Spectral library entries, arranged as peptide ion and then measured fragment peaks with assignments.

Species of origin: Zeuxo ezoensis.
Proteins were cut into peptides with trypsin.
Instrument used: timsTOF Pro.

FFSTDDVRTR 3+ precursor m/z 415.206
228.149 4
240.136 4
266.172 11 y4 2+
276.163 7 y2
288.081 5
290.178 6
300.166 4
315.209 4
319.622 6
323.683 6 y5 2+
324.182 13
332.109 11 internal TDD
371.188 5
373.227 4
375.235 4
381.618 5
383.111 3
384.167 10
396.724 6
398.183 5
398.439 6
419.137 6 internal STDD
426.213 4
431.305 4
436.213 5
444.216 7
444.718 11
453.225 4
454.350 4
460.234 6
466.229 10 y8-H2O 2+
477.141 7
481.240 4
482.121 5
486.332 4
489.308 4
490.265 12
496.742 6
499.295 4
506.205 4
514.300 8 y4-NH3
516.247 5
522.238 5
526.751 5
528.216 6
531.333 8 y4
533.312 15
536.270 5
539.763 5 y9-H2O 2+
541.272 9
561.323 4
566.213 4
586.332 7
591.286 4
604.306 9
611.310 8
620.335 4
629.328 27 y5-NH3
631.342 6
643.401 5
644.412 17
646.355 4 y5
648.367 15
657.333 11
674.302 10
700.363 8
711.364 4
713.411 6
715.446 11
717.358 6
721.363 4
727.346 6
731.325 12
743.412 8
744.359 39 y6-NH3
749.358 8
761.382 15 y6
784.387 4
793.373 7
797.416 8
820.410 4
822.404 9
827.374 3
839.392 4
842.415 7
845.401 11 y7-NH3
862.447 27 y7
894.412 4
897.412 5
900.411 4
914.426 3
915.407 15
931.447 4 y8-H2O
932.428 18 y8-NH3
949.467 85 y8
1089.493 5
1095.534 5
1096.528 100 y9
1107.508 5
1171.780 6
Confidence: very high, 99%